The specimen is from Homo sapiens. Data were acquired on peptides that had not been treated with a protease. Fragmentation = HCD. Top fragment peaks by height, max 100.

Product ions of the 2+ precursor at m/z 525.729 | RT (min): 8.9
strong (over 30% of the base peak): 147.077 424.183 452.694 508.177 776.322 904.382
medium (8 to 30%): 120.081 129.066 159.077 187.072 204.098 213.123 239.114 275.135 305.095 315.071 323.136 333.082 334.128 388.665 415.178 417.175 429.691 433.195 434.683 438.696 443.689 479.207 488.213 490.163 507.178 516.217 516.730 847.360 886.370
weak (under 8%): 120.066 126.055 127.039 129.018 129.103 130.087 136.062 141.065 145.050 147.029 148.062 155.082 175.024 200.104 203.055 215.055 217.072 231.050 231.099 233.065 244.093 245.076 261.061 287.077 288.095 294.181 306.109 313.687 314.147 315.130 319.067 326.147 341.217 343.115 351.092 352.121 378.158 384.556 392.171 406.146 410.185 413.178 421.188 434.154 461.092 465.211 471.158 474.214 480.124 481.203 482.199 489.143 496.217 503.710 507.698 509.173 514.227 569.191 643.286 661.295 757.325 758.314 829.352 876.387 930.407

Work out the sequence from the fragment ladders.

The uncharged mass of the precursor at m/z 525.729 (2+) is 1049.443 Da.

Reading the y ions from the C-terminus, with water plus a proton (19.018) as the start:
y ion 147.077: +128.059 = a gap consistent with Q, or A + G
y ion 204.098: +57.021 = G
y ion 275.135: +71.037 = A
Delta mass, final y ion to intact peptide (MH+): 775.32 = unidentified residues

b ions: N-terminus first, starting mass one proton (1.007):
b2 239.114: +238.107 = a gap consistent with H + T
b3 326.147: +87.033 = S
b4 413.178: +87.031 = S
b5 514.227: +101.049 = T
b6 661.295: +147.068 = F
b7 776.322: +115.027 = D
b8 847.360: +71.038 = A
b9 904.382: +57.022 = G
From the final b ion to the whole peptide (MH+ minus water): 128.06 = a gap consistent with Q, or A + G

These steps get as far as [238.107]SSTFDAG[128.059], leaving the gaps open.

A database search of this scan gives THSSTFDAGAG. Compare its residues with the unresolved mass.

238.107 = TH (calculated 238.107)
128.059 = AG (calculated 128.059)
Total: 1049.441 Da calculated, 1049.443 Da from the precursor.

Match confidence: 99%
Peak labels:
| m/z | ion |
|---|---|
| 120.081 | imm F |
| 129.066 | y2-H2O |
| 147.077 | y2 |
| 159.077 | internal DA-CO |
| 187.072 | internal DA |
| 200.104 | internal AGA |
| 204.098 | y3 |
| 239.114 | b2 |
| 244.093 | internal DAG |
| 275.135 | y4 |
| 315.130 | internal DAGA |
| 326.147 | b3 |
| 388.665 | b7^2 |
| 413.178 | b4 |
| 415.178 | b8-H2O^2 |
| 424.183 | b8^2 |
| 443.689 | b9-H2O^2 |
| 452.694 | b9^2 |
| 479.207 | b10-H2O^2 |
| 488.213 | b10^2 |
| 496.217 | b5-H2O |
| 514.227 | b5 |
| 643.286 | b6-H2O |
| 661.295 | b6 |
| 758.314 | b7-H2O |
| 776.322 | b7 |
| 829.352 | b8-H2O |
| 847.360 | b8 |
| 876.387 | a9 |
| 886.370 | b9-H2O |
| 904.382 | b9 |